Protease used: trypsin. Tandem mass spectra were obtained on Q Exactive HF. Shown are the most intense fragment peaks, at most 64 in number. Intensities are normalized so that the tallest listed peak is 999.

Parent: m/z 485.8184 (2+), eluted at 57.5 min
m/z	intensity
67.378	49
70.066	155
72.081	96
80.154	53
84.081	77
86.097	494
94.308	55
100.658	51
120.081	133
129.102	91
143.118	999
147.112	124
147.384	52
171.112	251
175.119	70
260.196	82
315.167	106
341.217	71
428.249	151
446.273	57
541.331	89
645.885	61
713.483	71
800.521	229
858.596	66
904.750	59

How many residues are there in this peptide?
The peptide has 10 residues.

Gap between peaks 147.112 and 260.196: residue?
The residue mass of leucine or isoleucine (L/I) is 113.084, which matches the gap of 113.084.

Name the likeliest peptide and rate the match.
  GISGGILILK (prob. 99%)

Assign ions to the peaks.
- a2, 143.12
- imm(L/I), 86.10
- b2, 171.11
- y8, 800.52
- y1, 147.11
- b4, 315.17
- y1-H2O, 129.10
- y2, 260.20
- imm(K-NH3), 84.08
- y7, 713.48
- internal GGIL, 341.22

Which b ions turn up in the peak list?
b2 and b4.

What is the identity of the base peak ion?
Assignment for m/z 143.118: a2, i.e. the first 2 residues (GI), charge 1+, minus CO.